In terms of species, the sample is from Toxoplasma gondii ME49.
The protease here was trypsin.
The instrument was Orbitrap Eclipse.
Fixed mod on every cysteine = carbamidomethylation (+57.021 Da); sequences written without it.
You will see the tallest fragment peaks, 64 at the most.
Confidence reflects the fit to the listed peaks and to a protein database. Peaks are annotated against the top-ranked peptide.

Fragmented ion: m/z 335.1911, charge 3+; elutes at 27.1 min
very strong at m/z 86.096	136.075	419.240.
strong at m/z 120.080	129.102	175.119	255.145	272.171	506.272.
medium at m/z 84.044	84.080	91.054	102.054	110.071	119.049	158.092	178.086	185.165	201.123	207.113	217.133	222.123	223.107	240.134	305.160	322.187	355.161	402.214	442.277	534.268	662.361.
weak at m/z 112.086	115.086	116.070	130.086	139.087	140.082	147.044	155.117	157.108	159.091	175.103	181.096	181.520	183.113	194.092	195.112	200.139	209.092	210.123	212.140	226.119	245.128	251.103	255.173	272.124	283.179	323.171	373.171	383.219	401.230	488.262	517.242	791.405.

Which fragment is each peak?
84.044 is imm E-18; 84.080 is imm K-17; 86.096 is imm L/I; 102.054 is imm E; 112.086 is imm R-17; 120.080 is imm F; 157.108 is y1-18; 158.092 is y1-17; 175.119 is y1; 185.165 is a2; 210.123 is y3^2+; 305.160 is y2-17; 322.187 is y2; 323.171 is y5-17^2+; 355.161 is int EKD-18; 373.171 is int EKD; 401.230 is y3-18; 402.214 is y3-17; 419.240 is y3; 517.242 is y4-17; 534.268 is y4; 662.361 is y5; 791.405 is y6

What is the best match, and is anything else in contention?
LVEKDPFR
Confidence in the match: secure, 99%

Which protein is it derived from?
Histone lysine methyltransferase, SET, putative (TGME49_292170, S8F0I2), residues 913 to 920.

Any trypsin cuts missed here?
Count: 1. Location: after K4.

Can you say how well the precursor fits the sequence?
The mass error is +1.6 ppm, as the calculated m/z is 335.1906.